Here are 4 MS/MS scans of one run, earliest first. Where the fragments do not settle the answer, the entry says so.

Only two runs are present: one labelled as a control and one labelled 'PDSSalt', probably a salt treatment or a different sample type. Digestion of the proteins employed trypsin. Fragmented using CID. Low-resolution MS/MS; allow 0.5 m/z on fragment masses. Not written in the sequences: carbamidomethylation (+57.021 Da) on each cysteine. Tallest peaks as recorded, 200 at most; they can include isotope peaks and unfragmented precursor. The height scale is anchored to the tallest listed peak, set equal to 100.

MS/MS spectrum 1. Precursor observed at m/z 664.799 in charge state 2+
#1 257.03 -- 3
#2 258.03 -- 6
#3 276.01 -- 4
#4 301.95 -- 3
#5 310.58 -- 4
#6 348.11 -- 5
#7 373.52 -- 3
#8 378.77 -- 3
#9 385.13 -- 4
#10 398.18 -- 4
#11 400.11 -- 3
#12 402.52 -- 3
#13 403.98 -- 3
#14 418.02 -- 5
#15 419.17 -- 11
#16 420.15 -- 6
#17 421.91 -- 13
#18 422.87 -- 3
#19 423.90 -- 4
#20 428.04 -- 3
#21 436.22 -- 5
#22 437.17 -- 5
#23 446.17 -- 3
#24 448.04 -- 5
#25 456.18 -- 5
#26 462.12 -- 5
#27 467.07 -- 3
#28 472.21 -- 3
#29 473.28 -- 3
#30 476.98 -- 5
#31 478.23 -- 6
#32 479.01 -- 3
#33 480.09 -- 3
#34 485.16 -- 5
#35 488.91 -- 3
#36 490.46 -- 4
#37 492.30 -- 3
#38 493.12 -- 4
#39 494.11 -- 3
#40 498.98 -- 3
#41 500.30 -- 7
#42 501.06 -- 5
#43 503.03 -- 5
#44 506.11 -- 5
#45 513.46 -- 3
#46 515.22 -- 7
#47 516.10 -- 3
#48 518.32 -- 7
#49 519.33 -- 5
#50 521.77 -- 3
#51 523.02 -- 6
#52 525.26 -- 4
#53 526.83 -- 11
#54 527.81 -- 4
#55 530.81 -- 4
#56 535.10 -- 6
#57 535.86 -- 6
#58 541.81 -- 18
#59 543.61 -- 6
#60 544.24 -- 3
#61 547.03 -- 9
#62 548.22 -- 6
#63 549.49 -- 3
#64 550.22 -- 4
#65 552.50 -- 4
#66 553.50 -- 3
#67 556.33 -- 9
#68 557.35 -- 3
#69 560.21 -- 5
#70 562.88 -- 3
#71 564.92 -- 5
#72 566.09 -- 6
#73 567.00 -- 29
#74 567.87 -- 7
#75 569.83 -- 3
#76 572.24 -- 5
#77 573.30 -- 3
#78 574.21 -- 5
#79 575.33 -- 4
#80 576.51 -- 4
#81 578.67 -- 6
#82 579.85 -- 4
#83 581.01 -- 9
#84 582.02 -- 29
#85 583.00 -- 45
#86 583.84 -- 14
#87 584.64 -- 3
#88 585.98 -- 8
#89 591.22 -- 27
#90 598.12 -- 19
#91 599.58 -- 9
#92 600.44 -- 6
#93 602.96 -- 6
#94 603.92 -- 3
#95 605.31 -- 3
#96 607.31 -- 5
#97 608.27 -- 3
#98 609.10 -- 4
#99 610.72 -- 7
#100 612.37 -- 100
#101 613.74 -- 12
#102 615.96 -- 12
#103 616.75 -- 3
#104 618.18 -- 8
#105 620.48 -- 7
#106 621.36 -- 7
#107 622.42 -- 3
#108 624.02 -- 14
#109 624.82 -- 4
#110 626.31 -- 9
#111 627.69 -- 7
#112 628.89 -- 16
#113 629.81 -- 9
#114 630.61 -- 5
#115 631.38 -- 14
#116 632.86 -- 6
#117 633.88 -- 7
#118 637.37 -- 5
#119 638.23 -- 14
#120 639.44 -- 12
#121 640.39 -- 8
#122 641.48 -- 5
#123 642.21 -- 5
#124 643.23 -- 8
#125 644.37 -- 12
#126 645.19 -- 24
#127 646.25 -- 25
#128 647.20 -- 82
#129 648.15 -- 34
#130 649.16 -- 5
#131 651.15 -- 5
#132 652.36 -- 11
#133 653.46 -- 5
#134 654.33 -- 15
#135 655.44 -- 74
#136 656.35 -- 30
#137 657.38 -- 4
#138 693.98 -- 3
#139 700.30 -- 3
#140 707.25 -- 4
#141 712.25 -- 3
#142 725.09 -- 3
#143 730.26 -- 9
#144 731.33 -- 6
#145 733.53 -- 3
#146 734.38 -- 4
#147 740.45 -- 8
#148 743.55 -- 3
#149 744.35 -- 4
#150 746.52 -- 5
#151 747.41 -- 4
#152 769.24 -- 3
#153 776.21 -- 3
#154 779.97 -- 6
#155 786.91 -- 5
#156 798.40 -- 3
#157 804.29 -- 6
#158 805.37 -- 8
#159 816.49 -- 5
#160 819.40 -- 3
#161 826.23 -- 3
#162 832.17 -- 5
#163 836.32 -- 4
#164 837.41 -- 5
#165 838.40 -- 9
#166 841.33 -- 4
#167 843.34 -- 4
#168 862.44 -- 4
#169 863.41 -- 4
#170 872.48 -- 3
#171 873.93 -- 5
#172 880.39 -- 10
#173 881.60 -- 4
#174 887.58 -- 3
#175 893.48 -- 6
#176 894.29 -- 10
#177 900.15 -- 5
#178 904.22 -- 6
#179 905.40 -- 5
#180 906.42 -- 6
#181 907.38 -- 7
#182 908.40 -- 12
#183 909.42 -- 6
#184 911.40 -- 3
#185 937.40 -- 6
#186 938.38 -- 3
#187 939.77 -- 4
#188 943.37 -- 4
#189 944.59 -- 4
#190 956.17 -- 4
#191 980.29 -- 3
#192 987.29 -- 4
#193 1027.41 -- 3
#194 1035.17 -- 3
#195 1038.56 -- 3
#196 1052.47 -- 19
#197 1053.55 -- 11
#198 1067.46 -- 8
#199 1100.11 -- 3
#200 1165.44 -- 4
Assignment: YPSHIGPQGDQE selected as M+1
How sure: confident, 99%
Modified residues: none
Explained intensity: 12%
Bond coverage: 5 of 11
Annotated peaks: 730.26 -> y7, 583.00 -> y11 2+, 348.11 -> b3 +YPS, 598.12 -> b5 +HI, 880.39 -> b8 +GPQ, 1052.47 -> b10 +GD, 655.44 -> prec-H2O 2+, 1053.55 -> b10 iso1

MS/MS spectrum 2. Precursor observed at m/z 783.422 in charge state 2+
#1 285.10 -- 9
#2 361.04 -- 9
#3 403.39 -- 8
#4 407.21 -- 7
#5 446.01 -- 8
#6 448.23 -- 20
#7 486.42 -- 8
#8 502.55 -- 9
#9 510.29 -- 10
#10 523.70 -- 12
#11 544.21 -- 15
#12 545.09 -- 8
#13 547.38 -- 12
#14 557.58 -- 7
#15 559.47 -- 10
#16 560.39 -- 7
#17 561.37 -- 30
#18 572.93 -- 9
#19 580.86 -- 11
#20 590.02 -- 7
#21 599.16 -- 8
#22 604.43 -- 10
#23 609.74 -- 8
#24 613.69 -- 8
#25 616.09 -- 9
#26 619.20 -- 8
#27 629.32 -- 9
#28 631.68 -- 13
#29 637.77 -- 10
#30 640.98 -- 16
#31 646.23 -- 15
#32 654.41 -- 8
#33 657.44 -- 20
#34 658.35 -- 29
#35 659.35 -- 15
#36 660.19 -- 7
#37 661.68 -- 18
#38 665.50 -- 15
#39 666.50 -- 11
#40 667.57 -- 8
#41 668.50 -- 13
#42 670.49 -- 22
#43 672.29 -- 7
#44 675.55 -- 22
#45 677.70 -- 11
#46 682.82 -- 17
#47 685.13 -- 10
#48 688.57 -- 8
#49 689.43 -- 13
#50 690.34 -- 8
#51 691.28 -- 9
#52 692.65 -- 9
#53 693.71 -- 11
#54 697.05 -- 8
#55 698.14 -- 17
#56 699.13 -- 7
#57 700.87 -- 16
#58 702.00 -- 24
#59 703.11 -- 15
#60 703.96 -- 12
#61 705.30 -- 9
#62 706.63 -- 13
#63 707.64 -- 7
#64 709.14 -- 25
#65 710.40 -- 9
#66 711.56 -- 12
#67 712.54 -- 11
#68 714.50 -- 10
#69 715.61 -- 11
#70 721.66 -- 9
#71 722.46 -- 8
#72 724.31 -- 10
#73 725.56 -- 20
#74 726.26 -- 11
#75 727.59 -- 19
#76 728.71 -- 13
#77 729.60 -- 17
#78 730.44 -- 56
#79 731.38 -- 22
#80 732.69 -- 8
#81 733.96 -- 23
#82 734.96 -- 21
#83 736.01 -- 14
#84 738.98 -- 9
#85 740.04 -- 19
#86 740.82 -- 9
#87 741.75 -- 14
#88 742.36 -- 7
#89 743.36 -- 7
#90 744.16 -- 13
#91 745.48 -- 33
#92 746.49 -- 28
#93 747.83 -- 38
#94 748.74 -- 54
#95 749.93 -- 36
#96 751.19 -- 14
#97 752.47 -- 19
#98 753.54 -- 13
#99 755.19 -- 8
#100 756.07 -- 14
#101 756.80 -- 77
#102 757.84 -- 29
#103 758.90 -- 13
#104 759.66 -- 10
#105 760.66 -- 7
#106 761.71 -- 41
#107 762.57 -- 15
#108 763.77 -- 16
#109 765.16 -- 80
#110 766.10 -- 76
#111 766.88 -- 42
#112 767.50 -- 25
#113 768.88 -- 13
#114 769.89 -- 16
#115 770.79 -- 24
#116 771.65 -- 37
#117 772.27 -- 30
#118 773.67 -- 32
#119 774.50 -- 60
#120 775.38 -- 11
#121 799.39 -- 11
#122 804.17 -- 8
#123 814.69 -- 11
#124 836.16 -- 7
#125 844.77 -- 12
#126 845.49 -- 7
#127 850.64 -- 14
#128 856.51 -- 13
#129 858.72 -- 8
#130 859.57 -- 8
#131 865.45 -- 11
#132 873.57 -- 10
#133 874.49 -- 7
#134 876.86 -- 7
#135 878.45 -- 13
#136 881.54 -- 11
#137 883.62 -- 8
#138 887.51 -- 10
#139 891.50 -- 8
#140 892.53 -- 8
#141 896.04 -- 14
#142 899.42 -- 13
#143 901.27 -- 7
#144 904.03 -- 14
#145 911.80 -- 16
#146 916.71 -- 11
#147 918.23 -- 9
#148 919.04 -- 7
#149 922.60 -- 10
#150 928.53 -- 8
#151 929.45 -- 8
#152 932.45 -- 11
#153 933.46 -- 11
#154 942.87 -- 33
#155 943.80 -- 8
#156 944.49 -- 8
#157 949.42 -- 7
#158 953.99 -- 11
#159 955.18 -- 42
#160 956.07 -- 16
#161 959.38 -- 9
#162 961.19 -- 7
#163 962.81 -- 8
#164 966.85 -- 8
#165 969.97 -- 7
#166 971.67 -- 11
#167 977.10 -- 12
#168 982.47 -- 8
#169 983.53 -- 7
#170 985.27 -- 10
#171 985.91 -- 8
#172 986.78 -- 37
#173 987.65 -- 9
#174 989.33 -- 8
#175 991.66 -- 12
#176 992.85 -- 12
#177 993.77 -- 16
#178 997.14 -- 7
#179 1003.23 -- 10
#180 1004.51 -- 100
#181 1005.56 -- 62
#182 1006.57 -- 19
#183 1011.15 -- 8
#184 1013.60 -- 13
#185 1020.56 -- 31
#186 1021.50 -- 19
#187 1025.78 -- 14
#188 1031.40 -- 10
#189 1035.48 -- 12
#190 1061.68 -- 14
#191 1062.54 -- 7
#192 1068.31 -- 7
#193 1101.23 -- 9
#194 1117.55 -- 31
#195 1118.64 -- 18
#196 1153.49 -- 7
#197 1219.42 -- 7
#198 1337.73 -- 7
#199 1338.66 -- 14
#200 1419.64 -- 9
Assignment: NLGYLPQLEYVQK selected as M+1
How sure: probable, 95%
Modified residues: none
Explained intensity: 12%
Bond coverage: 6 of 12
Annotated peaks: 1004.51 -> y8, 1117.55 -> y9 +L, 1337.73 -> y11 +GY, 285.10 -> b3 +NLG, 448.23 -> b4 +Y, 561.37 -> b5 +L, 658.35 -> b6 +P, 899.42 -> b8 +QL, 544.21 -> b5-NH3, 773.67 -> prec-H2O 2+, 659.35 -> b6 iso1, 1005.56 -> y8 iso1, 1118.64 -> y9 iso1

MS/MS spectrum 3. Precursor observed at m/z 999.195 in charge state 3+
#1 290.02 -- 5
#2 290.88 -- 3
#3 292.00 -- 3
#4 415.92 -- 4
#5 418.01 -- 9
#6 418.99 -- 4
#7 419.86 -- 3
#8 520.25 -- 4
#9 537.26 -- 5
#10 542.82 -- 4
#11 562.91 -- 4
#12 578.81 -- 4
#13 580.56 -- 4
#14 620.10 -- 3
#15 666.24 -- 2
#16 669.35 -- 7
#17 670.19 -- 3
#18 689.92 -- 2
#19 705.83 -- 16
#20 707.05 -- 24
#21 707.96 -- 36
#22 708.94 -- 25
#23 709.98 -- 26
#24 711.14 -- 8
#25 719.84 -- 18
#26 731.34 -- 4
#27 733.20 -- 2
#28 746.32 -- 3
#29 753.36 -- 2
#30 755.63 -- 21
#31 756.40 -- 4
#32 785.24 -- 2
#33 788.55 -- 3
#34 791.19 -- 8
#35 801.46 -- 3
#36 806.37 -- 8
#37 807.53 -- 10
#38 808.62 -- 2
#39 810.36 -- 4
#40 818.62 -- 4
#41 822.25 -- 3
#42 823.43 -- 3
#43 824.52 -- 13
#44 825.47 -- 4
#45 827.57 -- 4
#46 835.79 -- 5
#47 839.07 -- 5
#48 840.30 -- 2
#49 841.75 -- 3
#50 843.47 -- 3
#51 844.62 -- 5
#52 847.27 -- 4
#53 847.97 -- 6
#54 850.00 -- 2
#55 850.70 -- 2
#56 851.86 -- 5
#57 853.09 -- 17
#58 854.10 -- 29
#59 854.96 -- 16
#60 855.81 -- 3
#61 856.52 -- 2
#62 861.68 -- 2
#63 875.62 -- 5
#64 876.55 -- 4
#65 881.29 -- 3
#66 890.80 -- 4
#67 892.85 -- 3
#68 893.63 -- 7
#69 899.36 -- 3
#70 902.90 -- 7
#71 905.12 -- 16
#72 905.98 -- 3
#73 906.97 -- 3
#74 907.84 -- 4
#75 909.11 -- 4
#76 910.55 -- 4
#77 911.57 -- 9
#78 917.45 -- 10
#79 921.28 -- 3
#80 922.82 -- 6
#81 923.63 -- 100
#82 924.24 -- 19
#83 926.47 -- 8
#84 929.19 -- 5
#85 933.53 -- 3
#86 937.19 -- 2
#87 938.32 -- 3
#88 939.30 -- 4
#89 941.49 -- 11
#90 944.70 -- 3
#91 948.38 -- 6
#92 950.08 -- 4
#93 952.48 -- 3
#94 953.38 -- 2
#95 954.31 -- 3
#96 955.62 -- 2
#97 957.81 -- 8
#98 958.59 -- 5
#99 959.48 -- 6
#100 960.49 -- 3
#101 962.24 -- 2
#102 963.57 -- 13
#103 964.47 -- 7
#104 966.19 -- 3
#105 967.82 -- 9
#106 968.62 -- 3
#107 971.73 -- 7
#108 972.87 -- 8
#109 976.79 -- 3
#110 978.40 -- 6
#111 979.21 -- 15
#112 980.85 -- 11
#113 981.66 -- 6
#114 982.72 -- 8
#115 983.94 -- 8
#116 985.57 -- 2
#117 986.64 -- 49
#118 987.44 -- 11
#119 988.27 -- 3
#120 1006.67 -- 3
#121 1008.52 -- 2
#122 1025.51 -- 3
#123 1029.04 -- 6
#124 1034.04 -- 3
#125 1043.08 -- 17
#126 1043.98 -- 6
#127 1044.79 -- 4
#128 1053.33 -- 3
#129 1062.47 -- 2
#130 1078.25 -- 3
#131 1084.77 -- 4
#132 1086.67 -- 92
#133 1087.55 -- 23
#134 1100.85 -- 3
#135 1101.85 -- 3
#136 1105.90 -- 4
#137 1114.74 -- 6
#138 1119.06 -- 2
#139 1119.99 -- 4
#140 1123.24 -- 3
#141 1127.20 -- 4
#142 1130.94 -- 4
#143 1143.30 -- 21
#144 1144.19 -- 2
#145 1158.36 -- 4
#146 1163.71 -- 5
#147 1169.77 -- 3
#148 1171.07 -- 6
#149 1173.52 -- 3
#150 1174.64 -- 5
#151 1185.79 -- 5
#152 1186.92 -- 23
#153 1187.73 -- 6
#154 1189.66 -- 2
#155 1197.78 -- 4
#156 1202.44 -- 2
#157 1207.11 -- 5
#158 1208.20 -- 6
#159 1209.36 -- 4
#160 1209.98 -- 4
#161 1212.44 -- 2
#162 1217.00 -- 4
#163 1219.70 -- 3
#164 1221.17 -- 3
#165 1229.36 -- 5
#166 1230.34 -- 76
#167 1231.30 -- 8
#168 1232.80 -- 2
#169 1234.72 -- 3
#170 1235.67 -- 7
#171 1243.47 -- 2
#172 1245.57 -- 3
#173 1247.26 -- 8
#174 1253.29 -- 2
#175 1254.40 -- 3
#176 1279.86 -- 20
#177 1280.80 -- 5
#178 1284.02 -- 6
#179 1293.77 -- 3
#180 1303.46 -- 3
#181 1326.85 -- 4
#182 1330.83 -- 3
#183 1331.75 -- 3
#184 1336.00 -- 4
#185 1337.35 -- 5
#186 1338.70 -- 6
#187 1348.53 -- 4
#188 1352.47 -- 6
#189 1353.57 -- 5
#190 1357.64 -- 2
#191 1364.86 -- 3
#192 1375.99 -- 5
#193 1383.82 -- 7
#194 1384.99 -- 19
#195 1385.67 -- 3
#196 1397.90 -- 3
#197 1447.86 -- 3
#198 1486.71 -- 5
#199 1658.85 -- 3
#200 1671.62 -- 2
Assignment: LNPLVSSLSLYDIAATPGVAADVSHIN(+0.98)TR
How sure: possible, 50%
Annotated peaks: 719.84 -> y14 2+, 755.63 -> y15 2+ +A, 791.19 -> y16 2+ +A, 905.12 -> y18 2+ +DI, 986.64 -> y19 2+ +Y, 1043.08 -> y20 2+ +L, 1086.67 -> y21 2+ +S, 1143.30 -> y22 2+ +L, 1186.92 -> y23 2+ +S, 1230.34 -> y24 2+ +S, 1279.86 -> y25 2+ +V, 1384.99 -> y27 2+ +PL, 923.63 -> y27 3+, 537.26 -> b5, 824.52 -> b8 +SSL, 911.57 -> b9 +S, 1658.85 -> b16, 807.53 -> b8-NH3, 808.62 -> b8-NH3 iso1, 825.47 -> b8 iso1

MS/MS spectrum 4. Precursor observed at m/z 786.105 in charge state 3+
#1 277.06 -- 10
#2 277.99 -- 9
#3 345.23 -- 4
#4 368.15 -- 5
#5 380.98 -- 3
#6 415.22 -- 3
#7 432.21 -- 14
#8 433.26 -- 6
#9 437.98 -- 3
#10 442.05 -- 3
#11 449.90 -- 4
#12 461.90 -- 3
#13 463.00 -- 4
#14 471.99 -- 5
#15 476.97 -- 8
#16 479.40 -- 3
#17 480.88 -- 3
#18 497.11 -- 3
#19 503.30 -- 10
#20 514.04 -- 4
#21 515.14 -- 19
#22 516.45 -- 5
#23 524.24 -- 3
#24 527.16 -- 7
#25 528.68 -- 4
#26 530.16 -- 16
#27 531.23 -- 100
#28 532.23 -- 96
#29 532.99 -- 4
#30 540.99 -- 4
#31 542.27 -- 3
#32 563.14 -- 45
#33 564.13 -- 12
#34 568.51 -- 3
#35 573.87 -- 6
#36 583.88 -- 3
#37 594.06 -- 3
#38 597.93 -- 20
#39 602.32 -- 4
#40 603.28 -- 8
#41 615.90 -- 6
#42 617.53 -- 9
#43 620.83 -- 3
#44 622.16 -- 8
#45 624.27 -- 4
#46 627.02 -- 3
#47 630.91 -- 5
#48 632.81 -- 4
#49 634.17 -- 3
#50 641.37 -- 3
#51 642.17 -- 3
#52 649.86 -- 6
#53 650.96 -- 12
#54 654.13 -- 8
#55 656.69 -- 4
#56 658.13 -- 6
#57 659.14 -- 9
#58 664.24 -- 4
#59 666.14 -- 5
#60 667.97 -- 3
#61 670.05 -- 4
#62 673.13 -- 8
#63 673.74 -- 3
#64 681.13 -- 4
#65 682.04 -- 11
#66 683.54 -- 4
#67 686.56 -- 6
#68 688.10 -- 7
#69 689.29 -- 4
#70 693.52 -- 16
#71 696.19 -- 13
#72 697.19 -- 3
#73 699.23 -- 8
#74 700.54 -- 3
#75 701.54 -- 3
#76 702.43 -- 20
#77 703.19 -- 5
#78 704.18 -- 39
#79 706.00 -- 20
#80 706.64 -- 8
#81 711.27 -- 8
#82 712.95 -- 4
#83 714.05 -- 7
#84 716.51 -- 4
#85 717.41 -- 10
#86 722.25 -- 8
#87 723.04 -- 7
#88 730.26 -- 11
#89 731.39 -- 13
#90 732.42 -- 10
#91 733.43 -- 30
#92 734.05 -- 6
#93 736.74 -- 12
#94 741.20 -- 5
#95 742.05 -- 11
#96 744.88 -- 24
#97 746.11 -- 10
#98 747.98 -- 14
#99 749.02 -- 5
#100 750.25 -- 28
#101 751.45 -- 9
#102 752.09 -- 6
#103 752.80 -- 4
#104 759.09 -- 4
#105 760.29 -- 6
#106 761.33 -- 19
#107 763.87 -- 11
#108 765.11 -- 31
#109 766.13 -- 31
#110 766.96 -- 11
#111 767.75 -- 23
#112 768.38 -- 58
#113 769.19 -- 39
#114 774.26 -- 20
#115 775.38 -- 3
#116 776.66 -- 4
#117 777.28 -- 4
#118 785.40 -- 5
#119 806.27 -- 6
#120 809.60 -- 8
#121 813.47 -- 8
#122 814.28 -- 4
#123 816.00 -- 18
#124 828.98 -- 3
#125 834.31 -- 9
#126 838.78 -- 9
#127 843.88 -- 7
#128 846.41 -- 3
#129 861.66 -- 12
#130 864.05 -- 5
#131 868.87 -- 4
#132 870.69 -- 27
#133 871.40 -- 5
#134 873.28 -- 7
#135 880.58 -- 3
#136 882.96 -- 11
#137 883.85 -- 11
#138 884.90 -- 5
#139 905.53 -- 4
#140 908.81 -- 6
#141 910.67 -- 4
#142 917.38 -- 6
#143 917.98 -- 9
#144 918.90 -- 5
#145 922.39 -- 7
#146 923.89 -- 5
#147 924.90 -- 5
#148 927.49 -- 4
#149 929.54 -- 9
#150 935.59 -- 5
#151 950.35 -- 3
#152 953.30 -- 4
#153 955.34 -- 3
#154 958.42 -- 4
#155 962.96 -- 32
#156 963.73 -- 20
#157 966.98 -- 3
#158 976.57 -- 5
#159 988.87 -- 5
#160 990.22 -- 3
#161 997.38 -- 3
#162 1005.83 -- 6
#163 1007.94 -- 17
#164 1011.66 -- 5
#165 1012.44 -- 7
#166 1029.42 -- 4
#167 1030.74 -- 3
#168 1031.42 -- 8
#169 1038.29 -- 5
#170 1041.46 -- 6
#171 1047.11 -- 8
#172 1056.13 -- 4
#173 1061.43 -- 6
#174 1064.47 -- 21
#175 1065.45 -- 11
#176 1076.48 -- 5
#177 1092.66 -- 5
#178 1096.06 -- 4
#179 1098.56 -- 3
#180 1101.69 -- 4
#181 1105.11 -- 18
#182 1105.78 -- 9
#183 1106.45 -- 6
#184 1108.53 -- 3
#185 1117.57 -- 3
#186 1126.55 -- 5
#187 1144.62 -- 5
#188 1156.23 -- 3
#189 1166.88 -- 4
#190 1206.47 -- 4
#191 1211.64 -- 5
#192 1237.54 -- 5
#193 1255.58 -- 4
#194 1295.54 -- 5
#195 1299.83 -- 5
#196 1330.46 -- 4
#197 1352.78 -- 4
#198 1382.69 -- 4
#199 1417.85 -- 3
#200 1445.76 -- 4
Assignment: NLLTSSDPEVVVAALETLASVVK selected as M+1
How sure: unlikely, 30%
Annotated peaks: 345.23 -> y3 +VVK, 432.21 -> y4 +S, 503.30 -> y5 +A, 717.41 -> y7 +TL, 846.41 -> y8 +E, 1101.69 -> y11 +AAL, 1299.83 -> y13 +VV, 1007.94 -> y20 2+, 1064.47 -> y21 2+ +L, 731.39 -> b7, 962.96 -> b19 2+, 1105.11 -> b22 2+ +SVV, 917.98 -> b18-H2O 2+, 861.66 -> b17-H2O 2+ or y17-H2O 2+, 870.69 -> y17 2+ or b17 2+, 433.26 -> y4 iso1